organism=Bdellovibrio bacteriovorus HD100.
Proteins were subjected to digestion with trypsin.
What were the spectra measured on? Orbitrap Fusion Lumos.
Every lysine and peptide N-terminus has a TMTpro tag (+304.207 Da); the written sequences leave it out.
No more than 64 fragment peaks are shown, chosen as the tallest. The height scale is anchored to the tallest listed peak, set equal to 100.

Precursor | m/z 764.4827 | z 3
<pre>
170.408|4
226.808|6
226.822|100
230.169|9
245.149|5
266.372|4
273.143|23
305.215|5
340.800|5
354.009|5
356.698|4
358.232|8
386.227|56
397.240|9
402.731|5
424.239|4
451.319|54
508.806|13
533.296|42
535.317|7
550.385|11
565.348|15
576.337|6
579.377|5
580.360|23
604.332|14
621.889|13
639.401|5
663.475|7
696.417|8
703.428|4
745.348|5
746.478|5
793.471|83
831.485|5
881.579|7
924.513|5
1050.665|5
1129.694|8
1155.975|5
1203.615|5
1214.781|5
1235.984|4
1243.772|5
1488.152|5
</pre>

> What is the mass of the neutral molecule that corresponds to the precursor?
The neutral mass is 2290.426 Da, from (m/z − 1.00728) × 3.

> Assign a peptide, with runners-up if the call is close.
REVDVILLPAAFLVK
Posterior probability: 0.99

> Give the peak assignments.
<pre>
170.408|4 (none)
226.808|6 (none)
226.822|100 (none)
230.169|9 (none)
245.149|5 (none)
266.372|4 (none)
273.143|23 (none)
305.215|5 (tag ion)
340.800|5 (none)
354.009|5 (none)
356.698|4 (none)
358.232|8 (none)
386.227|56 (none)
397.240|9 (none)
402.731|5 (b4(2+))
424.239|4 (none)
451.319|54 (y1)
508.806|13 (b6(2+))
533.296|42 (none)
535.317|7 (none)
550.385|11 (y2)
565.348|15 (b7(2+))
576.337|6 (none)
579.377|5 (none)
580.360|23 (none)
604.332|14 (none)
621.889|13 (b8(2+))
639.401|5 (none)
663.475|7 (y3)
696.417|8 (none)
703.428|4 (none)
745.348|5 (none)
746.478|5 (none)
793.471|83 (none)
831.485|5 (none)
881.579|7 (y5)
924.513|5 (none)
1050.665|5 (none)
1129.694|8 (b7)
1155.975|5 (none)
1203.615|5 (none)
1214.781|5 (none)
1235.984|4 (none)
1243.772|5 (none)
1488.152|5 (none)
</pre>

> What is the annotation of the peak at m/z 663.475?
m/z 663.475, ion y3, the last 3 residues (LVK), charge 1+.